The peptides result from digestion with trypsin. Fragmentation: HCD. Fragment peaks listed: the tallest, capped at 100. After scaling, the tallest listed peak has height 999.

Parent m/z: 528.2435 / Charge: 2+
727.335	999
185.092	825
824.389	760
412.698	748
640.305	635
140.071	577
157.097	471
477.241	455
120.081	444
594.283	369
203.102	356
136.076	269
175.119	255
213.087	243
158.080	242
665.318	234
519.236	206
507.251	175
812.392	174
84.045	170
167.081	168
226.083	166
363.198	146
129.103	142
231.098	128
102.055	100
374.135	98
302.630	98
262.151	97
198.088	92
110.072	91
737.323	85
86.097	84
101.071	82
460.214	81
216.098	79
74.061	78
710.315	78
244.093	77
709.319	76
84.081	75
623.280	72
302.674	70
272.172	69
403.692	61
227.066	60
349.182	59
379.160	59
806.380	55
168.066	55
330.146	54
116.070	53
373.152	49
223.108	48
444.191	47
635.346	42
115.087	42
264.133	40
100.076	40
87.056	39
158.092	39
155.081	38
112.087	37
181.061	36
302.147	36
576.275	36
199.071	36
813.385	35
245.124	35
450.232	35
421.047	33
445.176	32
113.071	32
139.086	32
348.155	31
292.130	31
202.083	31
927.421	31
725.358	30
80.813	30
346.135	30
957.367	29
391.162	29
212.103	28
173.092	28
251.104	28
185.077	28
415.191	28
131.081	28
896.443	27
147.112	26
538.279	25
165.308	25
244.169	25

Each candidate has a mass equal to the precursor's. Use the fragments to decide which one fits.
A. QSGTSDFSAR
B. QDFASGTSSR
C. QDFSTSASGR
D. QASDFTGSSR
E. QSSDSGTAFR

QDFASGTSSR, candidate B. b and y ions matched to peaks: 3 for A, 11 for B, 8 for C, 5 for D and 3 for E.

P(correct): 99%
Ion assignments:
* 74.061 = T immonium
* 84.045 = Q-17 immonium
* 101.071 = a1
* 112.087 = R-17 immonium
* 120.081 = F immonium
* 158.092 = y1-17
* 175.119 = y1
* 216.098 = a2
* 226.083 = b2-18
* 227.066 = b2-17
* 244.093 = b2
* 245.124 = y2-17
* 262.151 = y2
* 349.182 = y3
* 373.152 = b3-18
* 374.135 = b3-17
* 391.162 = b3
* 444.191 = b4-18
* 445.176 = b4-17
* 450.232 = y4
* 507.251 = y5
* 519.236 = p-18^2
* 576.275 = y6-18
* 594.283 = y6
* 665.318 = y7
* 812.392 = y8
* 927.421 = y9